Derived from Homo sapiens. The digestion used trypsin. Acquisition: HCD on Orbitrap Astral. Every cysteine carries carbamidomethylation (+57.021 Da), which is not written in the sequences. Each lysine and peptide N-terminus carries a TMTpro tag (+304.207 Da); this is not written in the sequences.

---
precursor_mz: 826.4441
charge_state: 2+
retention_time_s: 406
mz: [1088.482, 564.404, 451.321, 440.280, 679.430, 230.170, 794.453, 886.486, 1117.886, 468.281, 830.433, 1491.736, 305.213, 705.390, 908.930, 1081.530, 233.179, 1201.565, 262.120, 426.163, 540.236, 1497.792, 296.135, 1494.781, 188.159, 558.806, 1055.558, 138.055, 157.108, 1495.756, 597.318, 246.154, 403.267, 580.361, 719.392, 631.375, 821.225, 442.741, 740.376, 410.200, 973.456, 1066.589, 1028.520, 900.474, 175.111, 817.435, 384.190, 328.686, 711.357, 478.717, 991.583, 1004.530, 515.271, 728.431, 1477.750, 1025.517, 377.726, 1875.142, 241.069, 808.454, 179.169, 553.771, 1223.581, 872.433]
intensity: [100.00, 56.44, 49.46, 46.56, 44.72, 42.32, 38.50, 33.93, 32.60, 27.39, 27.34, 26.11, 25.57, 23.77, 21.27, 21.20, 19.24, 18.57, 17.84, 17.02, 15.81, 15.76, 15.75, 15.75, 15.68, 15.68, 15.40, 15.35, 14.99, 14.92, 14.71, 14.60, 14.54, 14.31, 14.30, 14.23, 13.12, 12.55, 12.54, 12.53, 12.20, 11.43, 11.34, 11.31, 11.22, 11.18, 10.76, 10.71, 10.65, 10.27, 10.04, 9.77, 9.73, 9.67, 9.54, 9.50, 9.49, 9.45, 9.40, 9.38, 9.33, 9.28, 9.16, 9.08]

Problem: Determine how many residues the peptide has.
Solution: It contains 8 residues.

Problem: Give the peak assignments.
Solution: 305.213 [cleaved tag], 440.280 [a1], 451.321 [y1], 468.281 [b1], 564.404 [y2], 597.318 [b2], 679.430 [y3], 711.357 [b3], 794.453 [y4], 817.435 [p-H2O++], 973.456 [b5], 1055.558 [y6], 1088.482 [b6], 1201.565 [b7]

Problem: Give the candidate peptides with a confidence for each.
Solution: YENFDDIK 0.99

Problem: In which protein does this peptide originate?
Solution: Phosphatidylinositol 3-kinase catalytic subunit type 3 (PIK3C3, Q8NEB9), residues 405 to 412.

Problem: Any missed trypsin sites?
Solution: No site was missed.

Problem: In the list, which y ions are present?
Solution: y1, y2, y3, y4 and y6.

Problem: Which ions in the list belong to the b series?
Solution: b1, b2, b3, b5, b6 and b7.